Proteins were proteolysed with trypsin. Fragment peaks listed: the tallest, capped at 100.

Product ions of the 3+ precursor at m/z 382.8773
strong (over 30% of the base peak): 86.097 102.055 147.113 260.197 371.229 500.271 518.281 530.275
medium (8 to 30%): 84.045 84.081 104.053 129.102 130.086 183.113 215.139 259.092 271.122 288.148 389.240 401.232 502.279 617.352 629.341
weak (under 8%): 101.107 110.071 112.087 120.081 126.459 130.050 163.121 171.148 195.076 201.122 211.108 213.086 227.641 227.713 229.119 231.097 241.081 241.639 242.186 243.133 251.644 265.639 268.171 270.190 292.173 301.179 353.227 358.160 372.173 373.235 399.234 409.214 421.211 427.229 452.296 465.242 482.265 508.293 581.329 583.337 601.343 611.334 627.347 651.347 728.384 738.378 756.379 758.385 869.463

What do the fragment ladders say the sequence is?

Precursor at m/z 382.8773 and 3+, hence neutral mass 1145.610 Da.

y series (read from the C-terminus; start 19.018, water plus a proton):
y1 147.113: +128.095 = K
y2 260.197: +113.084 = L/I
y3 389.240: +129.043 = E
y4 518.281: +129.041 = E
y5 617.352: +99.071 = V
Delta (MH+ - last y): 529.27 = a gap, left open

Here is the b series, read from the N-terminus and starting from a proton (1.007):
b2 288.148: +287.141 = a gap, perhaps M + R, or T + W
b3 401.232: +113.084 = L/I
b4 530.275: +129.043 = E
b5 629.341: +99.066 = V
b6 758.385: +129.044 = E
Delta (MH+ - H2O - last b): 370.22 = a gap, left open

What the steps support is [287.141]LEVEELK; they leave the rest open. Leu and Ile weigh the same, so both are written L.

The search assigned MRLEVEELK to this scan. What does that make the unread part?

287.141 = MR (calculated 287.142)
Its calculated mass is 1145.611 Da, and the precursor gives 1145.610.

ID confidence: 0.99
Identified fragments:
m/z 147.11: y1
m/z 260.20: y2
m/z 389.24: y3
m/z 518.28: y4
m/z 617.35: y5
m/z 508.29: y8(2+)
m/z 288.15: b2
m/z 401.23: b3
m/z 201.12: b3(2+)
m/z 530.28: b4
m/z 265.64: b4(2+)
m/z 629.34: b5
m/z 758.39: b6
m/z 129.10: y1-H2O
m/z 130.09: y1-NH3
m/z 242.19: y2-H2O
m/z 371.23: y3-H2O
m/z 500.27: y4-H2O
m/z 728.38: y6-H2O
m/z 271.12: b2-NH3
m/z 611.33: b5-H2O
m/z 373.24: a3
m/z 502.28: a4
m/z 211.11: int(EV-H2O)
m/z 215.14: int(LE-CO)
m/z 229.12: int(EV)
m/z 231.10: int(EE-CO)
m/z 241.08: int(EE-H2O)
m/z 243.13: int(LE)
m/z 259.09: int(EE)
m/z 270.19: int(RL)
m/z 358.16: int(EVE)
m/z 372.17: int(EEL)
m/z 399.23: int(RLE)
m/z 84.05: Imm-E-H2O
m/z 84.08: Imm-K-NH3
m/z 86.10: Imm-L/I
m/z 101.11: Imm-K
m/z 102.06: Imm-E
m/z 104.05: Imm-M
m/z 112.09: Imm-R-NH3